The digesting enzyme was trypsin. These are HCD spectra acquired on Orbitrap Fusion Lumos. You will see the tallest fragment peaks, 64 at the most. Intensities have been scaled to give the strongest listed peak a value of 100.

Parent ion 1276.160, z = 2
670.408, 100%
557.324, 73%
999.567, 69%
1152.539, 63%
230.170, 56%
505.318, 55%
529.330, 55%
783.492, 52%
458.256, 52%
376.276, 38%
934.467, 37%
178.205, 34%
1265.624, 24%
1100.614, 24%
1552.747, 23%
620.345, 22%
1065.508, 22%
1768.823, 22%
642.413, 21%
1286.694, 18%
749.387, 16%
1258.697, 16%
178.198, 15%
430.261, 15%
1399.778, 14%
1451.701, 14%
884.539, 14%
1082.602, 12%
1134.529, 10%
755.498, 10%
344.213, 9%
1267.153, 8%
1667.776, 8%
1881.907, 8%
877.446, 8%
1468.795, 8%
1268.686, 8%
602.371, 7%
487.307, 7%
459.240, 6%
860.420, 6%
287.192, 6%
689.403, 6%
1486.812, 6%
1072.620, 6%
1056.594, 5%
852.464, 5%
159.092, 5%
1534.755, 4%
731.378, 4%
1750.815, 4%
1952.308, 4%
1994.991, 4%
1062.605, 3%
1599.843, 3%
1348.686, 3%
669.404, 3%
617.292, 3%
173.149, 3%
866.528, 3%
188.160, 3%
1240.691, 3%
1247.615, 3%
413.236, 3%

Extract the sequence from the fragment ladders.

Precursor at m/z 1276.160 and 2+, hence neutral mass 2550.305 Da.

y-ion series, C-terminus onward, starting at 19.018 (water plus a proton):
y1 376.276: +357.258 = K(+229.16)
y2 505.318: +129.042 = E
y3 620.345: +115.027 = D
y4 749.387: +129.042 = E
y5 877.446: +128.059 = Q
y6 934.467: +57.021 = G
y7 1065.508: +131.041 = M
y8 1152.539: +87.031 = S
y9 1265.624: +113.085 = L/I
y10 1451.701: +186.077 = W
y11 1552.747: +101.046 = T
y12 1667.776: +115.029 = D
y13 1768.823: +101.047 = T
y14 1881.907: +113.084 = L/I
y15 1994.991: +113.084 = L/I
Beyond the last y ion, up to the whole peptide (MH+): 556.32 = a gap, left open

Beginning at a proton (1.007), read the b ions from the N-terminus:
b1 287.192: +286.185 = G with the terminal +229.16
b2 344.213: +57.021 = G
b3 458.256: +114.043 = N
b4 557.324: +99.068 = V
b5 670.408: +113.084 = L/I
b6 783.492: +113.084 = L/I
b7 884.539: +101.047 = T
b8 999.567: +115.028 = D
b9 1100.614: +101.047 = T
b10 1286.694: +186.080 = W
b11 1399.778: +113.084 = L/I
b12 1486.812: +87.034 = S

Match: [TMT6plex]-GGNVLITDTWISMGQEDEK[TMT6plex], calculated mass 2550.304 Da. The steps do not tell L from I, so the letters chosen there are not shown by the ladders.

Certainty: 99%
Identified fragments: 159.092 = immonium W, 230.170 = cleaved tag, 287.192 = b1, 344.213 = b2, 376.276 = y1, 430.261 = a3, 458.256 = b3, 487.307 = y2-H2O, 505.318 = y2, 529.330 = a4, 557.324 = b4, 620.345 = y3, 642.413 = a5, 670.408 = b5, 731.378 = y4-H2O, 749.387 = y4, 755.498 = a6, 783.492 = b6, 860.420 = y5-NH3, 866.528 = b7-H2O, 877.446 = y5, 884.539 = b7, 934.467 = y6, 999.567 = b8, 1065.508 = y7, 1072.620 = a9, 1082.602 = b9-H2O, 1100.614 = b9, 1134.529 = y8-H2O, 1152.539 = y8, 1247.615 = y9-H2O, 1258.697 = a10, 1265.624 = y9, 1267.153 = precursor-H2O²⁺, 1268.686 = b10-H2O, 1286.694 = b10, 1399.778 = b11, 1451.701 = y10, 1468.795 = b12-H2O, 1486.812 = b12, 1552.747 = y11, 1599.843 = b13-H2O, 1667.776 = y12, 1750.815 = y13-H2O, 1768.823 = y13, 1881.907 = y14, 1994.991 = y15